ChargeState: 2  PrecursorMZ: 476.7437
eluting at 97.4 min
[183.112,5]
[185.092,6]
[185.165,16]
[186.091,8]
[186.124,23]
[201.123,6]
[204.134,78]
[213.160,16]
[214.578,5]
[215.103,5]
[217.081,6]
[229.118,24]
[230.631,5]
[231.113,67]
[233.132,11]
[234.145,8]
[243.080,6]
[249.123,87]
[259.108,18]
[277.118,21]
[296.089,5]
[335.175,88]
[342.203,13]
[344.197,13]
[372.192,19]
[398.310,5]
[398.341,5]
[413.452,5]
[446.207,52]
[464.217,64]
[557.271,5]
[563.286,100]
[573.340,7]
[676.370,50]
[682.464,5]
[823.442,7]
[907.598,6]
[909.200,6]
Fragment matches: y5 = 563.286; y3 = 335.175; a2 = 249.123; y2 = 204.134; y4 = 464.217; y4-18 = 446.207; y6 = 676.370; internal VE = 229.118; y2-18 = 186.124; b2 = 277.118; b3-18 = 372.192; b2-18 = 259.108; internal IV-28 = 185.165; internal IV = 213.160; internal IVE = 342.203; y7 = 823.442; internal VE-28 = 201.123
Match: EFIVEMGK
Assignment confidence: 0.99
Monoisotopic mass: 951.4736 Da
Error: -0.7 ppm
Cleavages seen: 6 of 7
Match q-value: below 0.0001
Protein match: Deoxyhypusine synthase-like protein (CT0011, Q8KGF7)
Position in protein: 163-170
Species: Chlorobaculum tepidum
Order taken from the database: G7-K8

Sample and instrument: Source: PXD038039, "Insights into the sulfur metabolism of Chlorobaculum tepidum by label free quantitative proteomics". The material is from Chlorobaculum tepidum TLS. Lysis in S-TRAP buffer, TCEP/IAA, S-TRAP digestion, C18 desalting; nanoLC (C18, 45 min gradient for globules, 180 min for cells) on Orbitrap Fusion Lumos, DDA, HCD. Experimental condition: material: whole cell lysate; time: 40 hours post incubation. The digestion used trypsin. The spectra were recorded with HCD fragmentation.